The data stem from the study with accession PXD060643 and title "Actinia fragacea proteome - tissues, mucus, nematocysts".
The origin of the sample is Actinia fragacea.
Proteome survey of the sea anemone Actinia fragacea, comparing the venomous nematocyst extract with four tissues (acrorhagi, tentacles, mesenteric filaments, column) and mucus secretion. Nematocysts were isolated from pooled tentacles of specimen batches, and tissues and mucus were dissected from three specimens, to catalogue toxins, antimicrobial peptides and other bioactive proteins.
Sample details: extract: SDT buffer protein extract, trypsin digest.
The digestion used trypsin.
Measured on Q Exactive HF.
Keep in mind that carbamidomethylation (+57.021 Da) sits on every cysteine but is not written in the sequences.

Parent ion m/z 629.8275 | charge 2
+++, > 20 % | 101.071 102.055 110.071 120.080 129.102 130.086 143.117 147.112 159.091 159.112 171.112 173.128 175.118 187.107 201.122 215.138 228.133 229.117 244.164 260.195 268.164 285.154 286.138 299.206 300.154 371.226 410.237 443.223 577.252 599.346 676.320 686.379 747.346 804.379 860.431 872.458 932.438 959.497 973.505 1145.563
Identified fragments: 147.11 y1 +K | 260.20 y2 +L | 747.35 y6 | 860.43 y7 +L | 959.50 y8 +V | 1145.56 y10 +GE | 171.11 b2 +IG | 300.15 b3 +E | 129.10 y1-H2O | 130.09 y1-NH3 | 143.12 a2 | 286.14 internal-GEV | 102.06 E immonium
Peptide call: IGEVLNEEDLK, 99%
Mods: none
Elemental formula: C54H91N13O21
Share of listed intensity explained: 38%
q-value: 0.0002
Source protein: Programmed cell death protein 4 (LOC116296343, A0A6P8HUW4)
Protein positions: 86-96
Neutral mass: 1257.640 Da
Residues the ladder does not order: N6-D9